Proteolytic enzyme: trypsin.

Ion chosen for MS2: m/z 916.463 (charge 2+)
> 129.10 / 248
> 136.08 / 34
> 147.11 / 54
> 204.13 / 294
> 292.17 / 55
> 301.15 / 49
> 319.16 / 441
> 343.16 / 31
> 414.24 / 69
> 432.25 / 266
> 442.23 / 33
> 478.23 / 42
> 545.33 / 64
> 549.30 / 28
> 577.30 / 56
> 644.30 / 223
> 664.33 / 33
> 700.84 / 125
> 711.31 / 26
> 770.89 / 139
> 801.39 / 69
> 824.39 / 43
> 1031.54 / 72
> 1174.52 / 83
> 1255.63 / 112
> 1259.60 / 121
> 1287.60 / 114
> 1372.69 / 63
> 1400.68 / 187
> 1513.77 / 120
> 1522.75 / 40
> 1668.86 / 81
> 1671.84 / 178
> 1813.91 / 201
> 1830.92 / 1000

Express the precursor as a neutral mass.
1830.911 Da; that is (m/z − 1.00728) times 2.

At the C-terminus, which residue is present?
Lysine (K).

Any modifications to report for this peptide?
Yes, this peptide has deamidation on N15.

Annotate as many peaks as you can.
y1 +K: 147.11
y2 +G: 204.13
y3 +N[Deamidated]: 319.16
y4 +I: 432.25
y5 +I: 545.33
y10: 1031.54
y12 +SH: 1255.63
y15²⁺ +GEV: 770.89
y16 +K: 1668.86
b2 +YK: 292.17
b4 +GE: 478.23
b5 +V: 577.30
b6 +S: 664.33
b7 +H: 801.39
b11: 1174.52
b12 +L: 1287.60
b12²⁺: 644.30
b13 +I: 1400.68
b13²⁺: 700.84
b14 +I: 1513.77
y1-H2O: 129.10
y3-H2O: 301.15
y4-H2O: 414.24
y15-H2O: 1522.75
a5: 549.30
a12: 1259.60
a13: 1372.69
imm(Y): 136.08

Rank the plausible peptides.
1) YKGEVSHDGSNLIIN[Deamidated]GK [0.99]